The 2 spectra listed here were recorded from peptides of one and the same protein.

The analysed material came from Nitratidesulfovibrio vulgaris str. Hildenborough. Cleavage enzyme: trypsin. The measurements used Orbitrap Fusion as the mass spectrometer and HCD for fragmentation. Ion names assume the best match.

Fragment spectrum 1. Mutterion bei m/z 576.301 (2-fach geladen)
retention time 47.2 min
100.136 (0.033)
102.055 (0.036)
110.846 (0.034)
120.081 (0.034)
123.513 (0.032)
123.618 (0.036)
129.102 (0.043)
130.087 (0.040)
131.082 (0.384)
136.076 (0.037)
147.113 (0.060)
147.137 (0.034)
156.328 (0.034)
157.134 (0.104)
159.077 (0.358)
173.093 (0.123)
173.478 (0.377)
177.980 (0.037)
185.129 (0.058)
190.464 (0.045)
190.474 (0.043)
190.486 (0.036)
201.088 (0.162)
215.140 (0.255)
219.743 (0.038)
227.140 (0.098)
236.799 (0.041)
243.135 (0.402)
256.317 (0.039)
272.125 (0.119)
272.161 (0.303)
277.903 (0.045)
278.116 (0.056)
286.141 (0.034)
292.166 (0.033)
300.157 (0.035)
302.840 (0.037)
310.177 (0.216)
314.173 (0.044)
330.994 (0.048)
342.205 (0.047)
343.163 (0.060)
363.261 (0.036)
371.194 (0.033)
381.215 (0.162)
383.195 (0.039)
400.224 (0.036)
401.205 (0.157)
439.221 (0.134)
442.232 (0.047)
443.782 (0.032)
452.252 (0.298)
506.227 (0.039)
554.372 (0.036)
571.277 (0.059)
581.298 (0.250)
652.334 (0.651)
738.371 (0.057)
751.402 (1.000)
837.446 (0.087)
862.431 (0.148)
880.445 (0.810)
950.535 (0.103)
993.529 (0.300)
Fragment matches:
147.113 y1
310.177 y2
381.215 y3
452.252 y4
581.298 y5
652.334 y6
751.402 y7
880.445 y8
993.529 y9
159.077 b2
272.161 b3
401.205 b4
129.102 y1-H2O
130.087 y1-NH3
292.166 y2-H2O
862.431 y8-H2O
383.195 b4-H2O
131.082 a2
157.134 int. AL-CO
173.093 int. AE-CO
185.129 int. AL
201.088 int. AE
215.140 int. LE-CO
243.135 int. LE
272.125 int. AEA
300.157 int. EVA
314.173 int. ALE
342.205 int. LEV
343.163 int. AEAA
371.194 int. VAEA
102.055 imm E
136.076 imm Y
Candidates:
1) SALEVAEAAYK (confidence 0.99)

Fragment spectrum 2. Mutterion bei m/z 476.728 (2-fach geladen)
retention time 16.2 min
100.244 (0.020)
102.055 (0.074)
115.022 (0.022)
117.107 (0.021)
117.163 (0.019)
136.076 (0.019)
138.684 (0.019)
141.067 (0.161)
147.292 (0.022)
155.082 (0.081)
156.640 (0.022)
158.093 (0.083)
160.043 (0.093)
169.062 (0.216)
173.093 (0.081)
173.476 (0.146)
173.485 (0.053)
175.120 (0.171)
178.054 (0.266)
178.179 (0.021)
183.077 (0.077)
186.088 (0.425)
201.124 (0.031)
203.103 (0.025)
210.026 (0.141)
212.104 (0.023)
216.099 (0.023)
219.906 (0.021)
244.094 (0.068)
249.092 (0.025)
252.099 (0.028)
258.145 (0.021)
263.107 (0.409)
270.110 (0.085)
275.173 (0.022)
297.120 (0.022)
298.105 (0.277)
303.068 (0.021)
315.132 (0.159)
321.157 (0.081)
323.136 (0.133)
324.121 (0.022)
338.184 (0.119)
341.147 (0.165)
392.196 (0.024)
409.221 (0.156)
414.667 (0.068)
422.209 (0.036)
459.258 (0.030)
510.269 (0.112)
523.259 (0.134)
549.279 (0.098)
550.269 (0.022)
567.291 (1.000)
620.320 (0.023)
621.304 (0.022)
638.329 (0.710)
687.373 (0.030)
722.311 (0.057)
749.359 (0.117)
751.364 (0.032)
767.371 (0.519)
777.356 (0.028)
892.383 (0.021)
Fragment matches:
175.120 y1
338.184 y2
409.221 y3
510.269 y4
567.291 y5
638.329 y6
767.371 y7
186.088 b2
315.132 b3
321.157 y2-NH3
392.196 y3-NH3
549.279 y5-H2O
550.269 y5-NH3
620.320 y6-H2O
621.304 y6-NH3
749.359 y7-H2O
169.062 b2-NH3
297.120 b3-H2O
298.105 b3-NH3
158.093 a2
155.082 int. TA-H2O
173.093 int. TA
216.099 int. NE-CO
244.094 int. NE
102.055 imm E
136.076 imm Y
Candidates:
1) ANEAGTAYR (confidence 0.99)

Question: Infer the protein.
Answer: Type I secretion outer membrane protein, TolC family (DVU_1013, Q72DB6).

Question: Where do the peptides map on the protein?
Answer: SALEVAEAAYK (215-225), ANEAGTAYR (419-427).

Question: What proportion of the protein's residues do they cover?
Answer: Sequence coverage is 4% (20 of 456 residues).